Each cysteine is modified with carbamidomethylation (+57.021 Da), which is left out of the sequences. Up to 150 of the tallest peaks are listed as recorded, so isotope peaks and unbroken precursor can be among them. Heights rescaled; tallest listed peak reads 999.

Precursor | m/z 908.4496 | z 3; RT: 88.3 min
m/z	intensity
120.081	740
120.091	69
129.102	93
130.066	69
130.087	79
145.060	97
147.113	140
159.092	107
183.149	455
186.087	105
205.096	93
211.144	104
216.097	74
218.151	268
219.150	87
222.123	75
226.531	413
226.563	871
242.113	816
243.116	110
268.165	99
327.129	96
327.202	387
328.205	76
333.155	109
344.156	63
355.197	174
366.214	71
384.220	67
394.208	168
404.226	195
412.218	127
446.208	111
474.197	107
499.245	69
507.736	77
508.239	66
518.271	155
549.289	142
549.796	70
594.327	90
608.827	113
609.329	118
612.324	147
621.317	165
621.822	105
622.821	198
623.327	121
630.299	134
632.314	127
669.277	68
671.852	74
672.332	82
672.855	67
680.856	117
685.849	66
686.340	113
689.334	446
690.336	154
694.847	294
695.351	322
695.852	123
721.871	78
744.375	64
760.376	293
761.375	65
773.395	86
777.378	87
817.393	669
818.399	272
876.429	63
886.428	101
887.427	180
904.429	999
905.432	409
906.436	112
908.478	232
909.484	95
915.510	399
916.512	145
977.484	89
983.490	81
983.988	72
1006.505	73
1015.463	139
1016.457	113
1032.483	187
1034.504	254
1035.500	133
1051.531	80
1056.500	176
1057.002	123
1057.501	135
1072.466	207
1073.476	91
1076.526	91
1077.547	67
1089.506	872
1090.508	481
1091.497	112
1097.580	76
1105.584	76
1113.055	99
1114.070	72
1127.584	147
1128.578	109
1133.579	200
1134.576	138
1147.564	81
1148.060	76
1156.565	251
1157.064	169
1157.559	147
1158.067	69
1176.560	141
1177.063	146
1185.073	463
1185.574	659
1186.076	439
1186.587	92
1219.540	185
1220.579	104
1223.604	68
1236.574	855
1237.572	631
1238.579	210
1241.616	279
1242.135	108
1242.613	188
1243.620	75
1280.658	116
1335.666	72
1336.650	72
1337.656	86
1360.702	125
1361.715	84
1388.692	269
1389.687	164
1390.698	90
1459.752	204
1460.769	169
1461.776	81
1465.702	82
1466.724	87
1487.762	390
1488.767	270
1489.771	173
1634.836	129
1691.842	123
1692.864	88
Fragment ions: 120.081 is imm F; 129.102 is y1-H2O; 130.087 is y1-NH3; 145.060 is b2; 147.113 is y1; 159.092 is imm W; 183.149 is internal-PL-CO; 186.087 is internal-GQ; 205.096 is internal-FG; 211.144 is internal-PL; 216.097 is internal-QS; 218.151 is y2; 242.113 is b3; 243.116 is b3 iso1; 268.165 is internal-GPL; 327.129 is internal-PDN; 327.202 is a4; 328.205 is a4 iso1; 333.155 is internal-FGQ; 344.156 is internal-QSGA; 355.197 is b4; 384.220 is a5; 394.208 is b5-H2O; 404.226 is y3; 412.218 is b5; 474.197 is internal-PDNF; 499.245 is b6; 507.736 is y10-H2O 2+; 508.239 is y10-H2O 2+ iso1; 518.271 is y4; 594.327 is b7-H2O; 621.317 is b12 2+; 621.822 is b12 2+ iso1; 632.314 is y5; 685.849 is b13-H2O 2+; 686.340 is b13-NH3 2+; 689.334 is y6; 690.336 is y6 iso1; 694.847 is b13 2+; 695.351 is b13 2+ iso1; 695.852 is b13 2+ iso2; 744.375 is b14 2+; 760.376 is y7; 761.375 is y7 iso1; 817.393 is y8; 818.399 is y8 iso1; 886.428 is y9-H2O; 904.429 is y9; 905.432 is y9 iso1; 906.436 is y9 iso2; 915.510 is b9; 916.512 is b9 iso1; 1015.463 is y10-NH3; 1032.483 is y10; 1056.500 is y19 2+; 1057.002 is y19 2+ iso1; 1057.501 is y19 2+ iso2; 1072.466 is y11-NH3; 1073.476 is y11-NH3 iso1; 1089.506 is y11; 1090.508 is y11 iso1; 1113.055 is y20 2+; 1127.584 is b11; 1128.578 is b11 iso1; 1147.564 is y21-H2O 2+; 1148.060 is y21-H2O 2+ iso1; 1156.565 is y21 2+; 1157.064 is y21 2+ iso1; 1157.559 is y21 2+ iso2; 1158.067 is y21 2+ iso3; 1176.560 is y22-NH3 2+; 1177.063 is y22-NH3 2+ iso1; 1185.073 is y22 2+; 1185.574 is y22 2+ iso1; 1186.076 is y22 2+ iso2; 1186.587 is y22 2+ iso3; 1219.540 is y12-NH3; 1223.604 is b12-H2O; 1236.574 is y12; 1237.572 is y12 iso1; 1238.579 is y12 iso2; 1241.616 is b12; 1242.613 is b12 iso1; 1243.620 is b12 iso2; 1360.702 is a13; 1361.715 is a13 iso1; 1388.692 is b13; 1389.687 is b13 iso1; 1390.698 is b13 iso2; 1465.702 is y14-NH3; 1487.762 is b14; 1488.767 is b14 iso1; 1489.771 is b14 iso2; 1634.836 is b15; 1691.842 is b16
Hits:
1. SGPLGSLFRPDNFVFGQSGAGNNWAK [0.99]
Mods: none
Error: +0.7 ppm
Share of listed intensity explained: 75%
Stretches of unproven order: S1-G2, F8-R9, P10-D11

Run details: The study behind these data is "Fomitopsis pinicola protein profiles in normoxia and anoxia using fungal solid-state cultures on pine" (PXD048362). Organism of origin: Fomitopsis pinicola. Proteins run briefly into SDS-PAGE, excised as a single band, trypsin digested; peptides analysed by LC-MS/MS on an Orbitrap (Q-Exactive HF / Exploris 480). The proteins had been digested by trypsin. The data come from Orbitrap Exploris 480.